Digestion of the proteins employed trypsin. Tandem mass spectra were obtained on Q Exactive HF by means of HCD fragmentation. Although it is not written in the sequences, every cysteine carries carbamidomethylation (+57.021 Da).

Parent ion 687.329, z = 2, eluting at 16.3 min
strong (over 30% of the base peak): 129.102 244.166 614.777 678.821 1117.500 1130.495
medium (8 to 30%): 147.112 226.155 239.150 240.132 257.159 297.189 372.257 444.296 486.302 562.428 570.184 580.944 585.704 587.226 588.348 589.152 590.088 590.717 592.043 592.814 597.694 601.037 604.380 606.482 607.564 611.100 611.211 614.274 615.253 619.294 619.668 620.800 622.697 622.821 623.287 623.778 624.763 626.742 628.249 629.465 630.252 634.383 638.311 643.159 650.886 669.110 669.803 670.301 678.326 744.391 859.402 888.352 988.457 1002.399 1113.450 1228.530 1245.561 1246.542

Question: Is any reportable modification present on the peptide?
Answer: Nope.

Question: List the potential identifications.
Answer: KQEEDEENKPK
ID confidence: 0.99

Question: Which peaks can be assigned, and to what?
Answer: 129.102: y1-H2O | 147.112: y1 | 226.155: y2-H2O | 239.150: b2-H2O | 240.132: b2-NH3 | 244.166: y2 | 257.159: b2 | 372.257: y3 | 486.302: y4 | 614.274: b10^2+ | 614.777: y10-NH3^2+ | 623.287: y10^2+ | 678.326: parent-H2O^2+ | 678.821: parent-NH3^2+ | 744.391: y6 | 859.402: y7 | 888.352: b7 | 988.457: y8 | 1002.399: b8 | 1113.450: b9-NH3 | 1117.500: y9 | 1130.495: b9 | 1228.530: y10-NH3 | 1245.561: y10

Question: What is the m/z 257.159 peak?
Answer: For m/z 257.159, the assignment is b2: the first 2 residues (KQ), charge 1+.

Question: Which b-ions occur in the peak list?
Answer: b2, b7, b8, b9 and b10.

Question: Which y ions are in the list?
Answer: y1, y2, y3, y4, y6, y7, y8, y9 and y10.